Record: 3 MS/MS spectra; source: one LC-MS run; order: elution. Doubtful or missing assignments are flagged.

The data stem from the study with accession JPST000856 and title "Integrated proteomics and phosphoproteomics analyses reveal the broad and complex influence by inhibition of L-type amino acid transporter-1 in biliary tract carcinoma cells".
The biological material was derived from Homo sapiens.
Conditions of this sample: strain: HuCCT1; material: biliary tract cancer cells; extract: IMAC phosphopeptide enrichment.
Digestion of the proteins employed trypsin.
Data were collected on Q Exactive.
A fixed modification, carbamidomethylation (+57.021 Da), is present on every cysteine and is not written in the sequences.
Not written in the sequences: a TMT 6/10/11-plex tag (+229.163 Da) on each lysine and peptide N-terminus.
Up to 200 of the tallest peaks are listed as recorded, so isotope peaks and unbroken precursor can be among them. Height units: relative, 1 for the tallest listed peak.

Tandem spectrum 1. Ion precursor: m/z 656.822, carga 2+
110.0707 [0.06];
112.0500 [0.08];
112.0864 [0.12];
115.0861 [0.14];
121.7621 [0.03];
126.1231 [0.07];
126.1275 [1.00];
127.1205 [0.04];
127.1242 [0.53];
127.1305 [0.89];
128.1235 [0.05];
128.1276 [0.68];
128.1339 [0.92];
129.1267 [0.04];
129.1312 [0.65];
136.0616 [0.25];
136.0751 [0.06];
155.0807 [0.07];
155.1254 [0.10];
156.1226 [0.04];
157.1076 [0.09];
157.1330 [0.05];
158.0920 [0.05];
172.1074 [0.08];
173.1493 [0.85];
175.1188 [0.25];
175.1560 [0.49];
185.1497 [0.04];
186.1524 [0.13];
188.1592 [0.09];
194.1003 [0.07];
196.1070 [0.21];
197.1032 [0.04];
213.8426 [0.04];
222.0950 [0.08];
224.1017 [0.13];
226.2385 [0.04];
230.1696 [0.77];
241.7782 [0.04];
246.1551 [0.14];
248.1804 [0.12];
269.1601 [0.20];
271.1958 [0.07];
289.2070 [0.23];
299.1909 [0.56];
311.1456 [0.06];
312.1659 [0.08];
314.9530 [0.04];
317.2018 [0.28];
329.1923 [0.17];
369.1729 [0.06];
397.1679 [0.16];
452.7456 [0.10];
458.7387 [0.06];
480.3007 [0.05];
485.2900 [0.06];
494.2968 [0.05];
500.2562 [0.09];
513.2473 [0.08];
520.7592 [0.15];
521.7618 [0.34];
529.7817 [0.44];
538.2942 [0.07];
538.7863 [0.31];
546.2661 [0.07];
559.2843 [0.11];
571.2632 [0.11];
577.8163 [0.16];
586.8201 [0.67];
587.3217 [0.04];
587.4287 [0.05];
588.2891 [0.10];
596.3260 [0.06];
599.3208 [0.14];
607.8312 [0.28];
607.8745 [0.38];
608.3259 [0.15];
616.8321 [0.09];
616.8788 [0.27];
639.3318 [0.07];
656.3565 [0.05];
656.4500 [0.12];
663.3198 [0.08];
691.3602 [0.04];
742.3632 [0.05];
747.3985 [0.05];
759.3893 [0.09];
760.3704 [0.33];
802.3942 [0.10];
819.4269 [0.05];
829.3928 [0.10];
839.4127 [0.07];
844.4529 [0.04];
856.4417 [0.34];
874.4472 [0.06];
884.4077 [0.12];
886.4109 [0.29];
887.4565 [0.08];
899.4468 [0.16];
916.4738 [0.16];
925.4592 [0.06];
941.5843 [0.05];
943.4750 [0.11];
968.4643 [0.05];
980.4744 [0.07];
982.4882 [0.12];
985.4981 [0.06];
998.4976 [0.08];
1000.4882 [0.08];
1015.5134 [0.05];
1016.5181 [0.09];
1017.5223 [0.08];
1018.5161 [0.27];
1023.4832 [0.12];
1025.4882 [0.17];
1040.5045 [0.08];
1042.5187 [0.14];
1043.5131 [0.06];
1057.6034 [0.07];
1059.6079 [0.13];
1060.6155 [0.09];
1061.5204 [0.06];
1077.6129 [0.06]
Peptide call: S(ph)PYGGGRPGR
How sure: high, 90%
Runners-up: none in contention
Monoisotopic mass: 1311.6288 Da
Fragment assignments: 175.1188 [y1] | 329.1923 [y3] | 485.2900 [y4] | 819.4269 [y8] | 916.4738 [y9] | 458.7387 [y9^2] | 397.1679 [b1] | 157.1076 [y1-H2O] | 158.0920 [y1-NH3] | 312.1659 [y3-NH3] | 639.3318 [y7-NH3] | 802.3942 [y8-NH3] | 899.4468 [y9-NH3] | 369.1729 [a1] | 607.8312 [p-H3PO4^2] | 112.0864 [imm(R-NH3)] | 136.0751 [imm(Y)] | 230.1696 [intact tag] | 126.1231 [reporter ion] | 126.1275 [reporter ion] | 127.1205 [reporter ion] | 127.1242 [reporter ion] | 127.1305 [reporter ion] | 128.1235 [reporter ion] | 128.1276 [reporter ion] | 128.1339 [reporter ion] | 129.1267 [reporter ion] | 129.1312 [reporter ion]

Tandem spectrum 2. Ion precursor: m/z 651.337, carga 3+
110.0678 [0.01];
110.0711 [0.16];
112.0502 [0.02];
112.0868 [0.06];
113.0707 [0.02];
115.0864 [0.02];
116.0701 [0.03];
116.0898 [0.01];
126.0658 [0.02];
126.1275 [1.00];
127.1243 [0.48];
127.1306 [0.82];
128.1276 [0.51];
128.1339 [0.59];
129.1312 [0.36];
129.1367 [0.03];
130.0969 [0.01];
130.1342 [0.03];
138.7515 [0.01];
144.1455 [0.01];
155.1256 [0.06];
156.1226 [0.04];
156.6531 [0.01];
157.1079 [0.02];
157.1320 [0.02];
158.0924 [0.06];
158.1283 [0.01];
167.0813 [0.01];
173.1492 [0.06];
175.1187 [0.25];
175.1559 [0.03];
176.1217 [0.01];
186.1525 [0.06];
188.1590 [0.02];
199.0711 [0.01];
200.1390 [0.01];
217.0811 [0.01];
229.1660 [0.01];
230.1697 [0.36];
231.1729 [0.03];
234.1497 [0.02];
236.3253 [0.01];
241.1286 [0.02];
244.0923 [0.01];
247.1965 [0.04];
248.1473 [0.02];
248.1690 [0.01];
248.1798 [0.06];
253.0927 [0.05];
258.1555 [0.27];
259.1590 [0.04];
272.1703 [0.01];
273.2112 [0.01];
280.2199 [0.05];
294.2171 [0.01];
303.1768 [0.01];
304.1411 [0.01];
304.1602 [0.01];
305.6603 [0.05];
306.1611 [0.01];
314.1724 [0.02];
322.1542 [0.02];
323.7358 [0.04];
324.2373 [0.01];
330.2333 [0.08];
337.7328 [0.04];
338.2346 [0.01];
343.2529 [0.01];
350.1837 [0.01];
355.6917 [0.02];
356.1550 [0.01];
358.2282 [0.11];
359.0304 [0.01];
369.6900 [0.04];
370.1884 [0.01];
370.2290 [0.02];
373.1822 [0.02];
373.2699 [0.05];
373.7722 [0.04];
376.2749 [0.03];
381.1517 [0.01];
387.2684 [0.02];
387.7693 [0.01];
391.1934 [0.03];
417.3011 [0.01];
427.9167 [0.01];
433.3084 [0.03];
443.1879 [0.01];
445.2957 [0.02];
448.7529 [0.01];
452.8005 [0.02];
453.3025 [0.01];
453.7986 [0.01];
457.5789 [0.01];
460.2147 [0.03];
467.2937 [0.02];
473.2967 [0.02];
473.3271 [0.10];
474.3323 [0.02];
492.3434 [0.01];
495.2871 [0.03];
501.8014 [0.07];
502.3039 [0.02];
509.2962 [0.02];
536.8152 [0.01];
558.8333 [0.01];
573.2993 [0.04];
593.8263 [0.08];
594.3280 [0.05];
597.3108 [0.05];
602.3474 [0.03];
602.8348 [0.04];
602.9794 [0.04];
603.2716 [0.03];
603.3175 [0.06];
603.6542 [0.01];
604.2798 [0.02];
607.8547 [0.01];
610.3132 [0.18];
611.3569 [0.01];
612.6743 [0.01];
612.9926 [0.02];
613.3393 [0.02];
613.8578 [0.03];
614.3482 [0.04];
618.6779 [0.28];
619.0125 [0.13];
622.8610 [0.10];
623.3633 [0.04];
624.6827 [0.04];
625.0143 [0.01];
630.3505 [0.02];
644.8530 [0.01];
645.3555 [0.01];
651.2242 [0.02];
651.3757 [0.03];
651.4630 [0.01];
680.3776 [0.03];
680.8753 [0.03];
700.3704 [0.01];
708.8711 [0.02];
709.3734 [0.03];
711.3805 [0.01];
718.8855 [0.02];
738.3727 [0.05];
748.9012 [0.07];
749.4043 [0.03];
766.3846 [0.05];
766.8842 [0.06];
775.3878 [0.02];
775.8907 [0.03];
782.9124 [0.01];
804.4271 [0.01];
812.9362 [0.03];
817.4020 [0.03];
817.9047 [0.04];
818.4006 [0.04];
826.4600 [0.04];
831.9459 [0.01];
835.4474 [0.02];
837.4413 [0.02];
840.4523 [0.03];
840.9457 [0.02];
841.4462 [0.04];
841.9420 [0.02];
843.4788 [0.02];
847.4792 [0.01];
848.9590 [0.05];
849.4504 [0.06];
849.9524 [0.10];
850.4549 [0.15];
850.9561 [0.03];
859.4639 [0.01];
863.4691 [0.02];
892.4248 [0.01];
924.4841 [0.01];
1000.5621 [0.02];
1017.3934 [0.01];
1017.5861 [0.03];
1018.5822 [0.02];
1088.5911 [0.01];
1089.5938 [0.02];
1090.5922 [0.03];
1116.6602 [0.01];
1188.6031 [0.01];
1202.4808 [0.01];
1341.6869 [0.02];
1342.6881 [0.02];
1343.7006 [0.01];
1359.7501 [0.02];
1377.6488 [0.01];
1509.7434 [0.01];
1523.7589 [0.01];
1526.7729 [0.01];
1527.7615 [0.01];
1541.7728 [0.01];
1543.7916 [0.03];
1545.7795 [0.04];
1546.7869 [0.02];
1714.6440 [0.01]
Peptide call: QHDQVSKIS(ph)SER
How sure: moderate, 80%
Runners-up: QHDQVSKISS(ph)ER (very low, 20%)
Too few site-determining ions to place the modification firmly.
Fragment assignments for the first candidate: 175.1187 [y1] | 304.1602 [y2] | 391.1934 [y3] | 358.2282 [b1] | 495.2871 [b2] | 248.1473 [b2^2] | 610.3132 [b3] | 305.6603 [b3^2] | 738.3727 [b4] | 369.6900 [b4^2] | 837.4413 [b5] | 157.1079 [y1-H2O] | 158.0924 [y1-NH3] | 373.1822 [y3-H2O] | 460.2147 [y4-H3PO4] | 573.2993 [y5-H3PO4] | 1017.5861 [y7-H3PO4] | 509.2962 [y7-H3PO4^2] | 1116.6602 [y8-H3PO4] | 558.8333 [y8-H3PO4^2] | 622.8610 [y9-H3PO4^2] | 1359.7501 [y10-H3PO4] | 680.3776 [y10-H3PO4^2] | 748.9012 [y11-H3PO4^2] | 1543.7916 [b9-H2O] | 840.4523 [b11-H3PO4^2] | 330.2333 [a1] | 467.2937 [a2] | 618.6779 [p-H3PO4^3] | 381.1517 [int. HDQ] | 110.0711 [imm(H)] | 112.0868 [imm(R-NH3)] | 230.1697 [intact tag] | 126.1275 [reporter ion] | 127.1243 [reporter ion] | 127.1306 [reporter ion] | 128.1276 [reporter ion] | 128.1339 [reporter ion] | 129.1312 [reporter ion] | 129.1367 [reporter ion] | 130.1342 [reporter ion] | 176.1217 [y1 13C] | 231.1729 [intact tag 13C] | 306.1611 [b3^2 13C] | 370.1884 [b4^2 13C] | 619.0125 [p-H3PO4^3 13C] | 623.3633 [y9-H3PO4^2 13C] | 680.8753 [y10-H3PO4^2 13C] | 749.4043 [y11-H3PO4^2 13C] | 1018.5822 [y7-H3PO4 13C]

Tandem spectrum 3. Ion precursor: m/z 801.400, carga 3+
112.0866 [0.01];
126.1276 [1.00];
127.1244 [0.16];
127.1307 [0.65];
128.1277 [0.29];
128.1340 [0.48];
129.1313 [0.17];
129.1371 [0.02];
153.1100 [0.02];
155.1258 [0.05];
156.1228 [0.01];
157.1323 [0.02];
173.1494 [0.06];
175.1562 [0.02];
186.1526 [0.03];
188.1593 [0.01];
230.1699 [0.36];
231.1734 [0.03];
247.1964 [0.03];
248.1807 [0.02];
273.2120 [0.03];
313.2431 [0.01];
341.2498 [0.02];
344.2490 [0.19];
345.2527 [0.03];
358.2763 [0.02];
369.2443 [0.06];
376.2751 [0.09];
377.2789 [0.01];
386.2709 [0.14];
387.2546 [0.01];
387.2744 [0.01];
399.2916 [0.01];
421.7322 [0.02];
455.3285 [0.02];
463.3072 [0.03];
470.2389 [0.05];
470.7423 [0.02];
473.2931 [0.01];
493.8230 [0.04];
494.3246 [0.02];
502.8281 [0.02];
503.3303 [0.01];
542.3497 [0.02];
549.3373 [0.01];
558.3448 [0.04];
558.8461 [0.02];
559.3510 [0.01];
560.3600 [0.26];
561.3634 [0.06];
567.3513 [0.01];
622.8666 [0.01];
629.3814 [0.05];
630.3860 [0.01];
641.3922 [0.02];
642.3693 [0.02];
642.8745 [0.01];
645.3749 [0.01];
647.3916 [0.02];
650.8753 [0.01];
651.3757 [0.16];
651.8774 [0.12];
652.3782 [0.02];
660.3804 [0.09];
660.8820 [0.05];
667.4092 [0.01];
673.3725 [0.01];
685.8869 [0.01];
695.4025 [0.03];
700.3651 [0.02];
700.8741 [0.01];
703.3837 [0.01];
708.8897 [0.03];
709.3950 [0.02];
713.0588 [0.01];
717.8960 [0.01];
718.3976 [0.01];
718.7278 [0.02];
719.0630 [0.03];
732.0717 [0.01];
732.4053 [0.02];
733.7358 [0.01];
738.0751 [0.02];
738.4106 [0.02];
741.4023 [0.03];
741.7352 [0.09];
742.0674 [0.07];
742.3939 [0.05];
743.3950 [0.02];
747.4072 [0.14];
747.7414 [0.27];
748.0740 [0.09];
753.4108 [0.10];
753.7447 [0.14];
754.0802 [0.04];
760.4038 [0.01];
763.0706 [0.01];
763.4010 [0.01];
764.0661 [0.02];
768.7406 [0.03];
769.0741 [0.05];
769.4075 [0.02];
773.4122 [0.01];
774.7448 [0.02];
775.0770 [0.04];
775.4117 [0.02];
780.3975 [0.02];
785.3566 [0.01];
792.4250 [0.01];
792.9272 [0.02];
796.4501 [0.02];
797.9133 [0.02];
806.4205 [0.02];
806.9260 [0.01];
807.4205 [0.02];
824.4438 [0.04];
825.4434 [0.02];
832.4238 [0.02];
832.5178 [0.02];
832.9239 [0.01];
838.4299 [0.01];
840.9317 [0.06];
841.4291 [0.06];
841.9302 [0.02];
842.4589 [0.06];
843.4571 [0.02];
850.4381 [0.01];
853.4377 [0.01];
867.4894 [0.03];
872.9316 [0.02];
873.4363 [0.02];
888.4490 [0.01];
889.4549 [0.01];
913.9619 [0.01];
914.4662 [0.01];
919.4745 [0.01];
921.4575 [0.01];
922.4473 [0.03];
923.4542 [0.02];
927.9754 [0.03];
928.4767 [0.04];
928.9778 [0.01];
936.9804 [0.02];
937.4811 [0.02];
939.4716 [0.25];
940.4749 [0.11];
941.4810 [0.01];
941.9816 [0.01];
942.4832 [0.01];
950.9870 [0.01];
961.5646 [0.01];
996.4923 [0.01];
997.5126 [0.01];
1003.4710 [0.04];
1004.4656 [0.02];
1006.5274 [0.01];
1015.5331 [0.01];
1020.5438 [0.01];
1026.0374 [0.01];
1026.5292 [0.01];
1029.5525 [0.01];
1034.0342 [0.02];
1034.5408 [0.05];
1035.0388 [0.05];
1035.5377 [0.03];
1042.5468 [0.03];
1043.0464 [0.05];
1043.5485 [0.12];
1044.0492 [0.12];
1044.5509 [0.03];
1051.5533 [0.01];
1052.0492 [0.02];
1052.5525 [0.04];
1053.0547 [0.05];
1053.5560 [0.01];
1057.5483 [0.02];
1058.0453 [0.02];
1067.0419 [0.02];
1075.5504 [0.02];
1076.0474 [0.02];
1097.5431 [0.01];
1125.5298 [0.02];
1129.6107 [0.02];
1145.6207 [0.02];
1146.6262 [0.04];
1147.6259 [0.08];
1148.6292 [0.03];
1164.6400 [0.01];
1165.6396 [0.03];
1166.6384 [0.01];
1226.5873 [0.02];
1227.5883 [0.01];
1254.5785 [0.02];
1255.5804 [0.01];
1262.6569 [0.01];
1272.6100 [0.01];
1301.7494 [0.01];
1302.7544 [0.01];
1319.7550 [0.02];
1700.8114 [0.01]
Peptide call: RPM(ox)EEDGEEKS(ph)PSK
How sure: very high, 99%
Runners-up: none in contention
Monoisotopic mass: 2401.1805 Da
Fragment assignments: 376.2751 [y1] | 463.3072 [y2] | 560.3600 [y3] | 700.3651 [y8^2] | 386.2709 [b1] | 888.4490 [b5] | 1003.4710 [b6] | 542.3497 [y3-H2O] | 629.3814 [y4-H3PO4] | 493.8230 [y5-H3PO4^2] | 558.3448 [y6-H3PO4^2] | 622.8666 [y7-H3PO4^2] | 1301.7494 [y8-H3PO4] | 651.3757 [y8-H3PO4^2] | 708.8897 [y9-H3PO4^2] | 773.4122 [y10-H3PO4^2] | 695.4025 [b4-CH4SO] | 824.4438 [b5-CH4SO] | 939.4716 [b6-CH4SO] | 996.4923 [b7-CH4SO] | 1125.5298 [b8-CH4SO] | 1254.5785 [b9-CH4SO] | 872.9316 [b11-H3PO4^2] | 921.4575 [b12-H3PO4^2] | 358.2763 [a1] | 455.3285 [a2] | 768.7406 [p-H3PO4^3] | 673.3725 [int. GEEK] | 112.0866 [imm(R-NH3)] | 230.1699 [intact tag] | 126.1276 [reporter ion] | 127.1244 [reporter ion] | 127.1307 [reporter ion] | 128.1277 [reporter ion] | 128.1340 [reporter ion] | 129.1313 [reporter ion] | 129.1371 [reporter ion] | 231.1734 [intact tag 13C] | 377.2789 [y1 13C] | 387.2744 [b1 13C] | 494.3246 [y5-H3PO4^2 13C] | 558.8461 [y6-H3PO4^2 13C] | 559.3510 [y6-H3PO4^2 13C2] | 561.3634 [y3 13C] | 630.3860 [y4-H3PO4 13C] | 651.8774 [y8-H3PO4^2 13C] | 652.3782 [y8-H3PO4^2 13C2] | 709.3950 [y9-H3PO4^2 13C] | 769.0741 [p-H3PO4^3 13C] | 769.4075 [p-H3PO4^3 13C2] | 825.4434 [b5-CH4SO 13C] | 873.4363 [b11-H3PO4^2 13C] | 889.4549 [b5 13C] | 940.4749 [b6-CH4SO 13C] | 941.4810 [b6-CH4SO 13C2] | 942.4832 [b6-CH4SO 13C3] | 1004.4656 [b6 13C] | 1255.5804 [b9-CH4SO 13C] | 1302.7544 [y8-H3PO4 13C]